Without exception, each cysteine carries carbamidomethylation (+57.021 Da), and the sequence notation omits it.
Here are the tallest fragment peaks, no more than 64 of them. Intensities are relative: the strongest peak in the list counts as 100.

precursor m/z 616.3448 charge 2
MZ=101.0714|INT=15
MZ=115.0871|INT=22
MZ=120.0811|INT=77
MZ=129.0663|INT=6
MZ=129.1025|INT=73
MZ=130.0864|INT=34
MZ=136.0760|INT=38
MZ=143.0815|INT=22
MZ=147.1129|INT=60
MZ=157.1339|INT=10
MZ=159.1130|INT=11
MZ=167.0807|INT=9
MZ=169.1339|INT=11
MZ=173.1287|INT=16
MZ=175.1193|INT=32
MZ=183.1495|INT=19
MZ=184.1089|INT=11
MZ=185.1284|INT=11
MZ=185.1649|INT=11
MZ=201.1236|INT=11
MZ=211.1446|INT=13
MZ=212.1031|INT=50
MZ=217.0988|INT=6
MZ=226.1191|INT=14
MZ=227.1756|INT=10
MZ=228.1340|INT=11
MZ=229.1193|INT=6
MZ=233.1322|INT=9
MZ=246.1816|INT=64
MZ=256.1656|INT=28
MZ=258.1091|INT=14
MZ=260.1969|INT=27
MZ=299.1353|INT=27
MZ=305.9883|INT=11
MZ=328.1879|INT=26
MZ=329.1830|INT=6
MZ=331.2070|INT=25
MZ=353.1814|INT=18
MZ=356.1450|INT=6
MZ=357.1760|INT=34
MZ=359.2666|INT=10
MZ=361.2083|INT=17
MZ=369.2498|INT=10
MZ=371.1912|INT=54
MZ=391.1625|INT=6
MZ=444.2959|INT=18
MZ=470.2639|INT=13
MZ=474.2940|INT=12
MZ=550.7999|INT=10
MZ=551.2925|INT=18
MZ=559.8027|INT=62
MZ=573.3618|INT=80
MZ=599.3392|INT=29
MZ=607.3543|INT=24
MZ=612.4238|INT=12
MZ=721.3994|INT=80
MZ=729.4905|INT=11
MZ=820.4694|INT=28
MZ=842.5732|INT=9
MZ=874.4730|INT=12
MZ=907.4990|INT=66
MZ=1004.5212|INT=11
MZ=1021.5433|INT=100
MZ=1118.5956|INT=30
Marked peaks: Y immonium = 136.0760, y1 = 175.1193, a2 = 183.1495, b2 = 211.1446, int. PNS = 299.1353, y3 = 331.2070, y4 = 444.2959, y10-H2O++ = 550.7999, y10-NH3++ = 551.2925, y10++ = 559.8027, y5 = 607.3543, y6 = 721.3994, y7 = 820.4694, y8 = 907.4990, y9-NH3 = 1004.5212, y9 = 1021.5433, y10 = 1118.5956
Proposed sequence: IPNSVNYIGVR
Confidence: 99%
Other contenders: none in contention
Calculated monoisotopic mass: 1230.6721 Da; Backbone bonds with an ion: 9 of 10; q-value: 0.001; Protein match: Maltose phosphorylase/glycosyl hydrolase/vacuolar acid trehalase (mapA, Q185X8); Precursor neutral mass: 1230.675 Da

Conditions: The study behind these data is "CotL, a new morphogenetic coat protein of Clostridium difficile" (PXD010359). This one is from Clostridioides difficile 630. Experimental condition: strain: 630; material: spores; extract: total spore proteins, urea 8 M. Proteins were digested with trypsin. The spectra come from Q Exactive HF, and fragmentation was by HCD.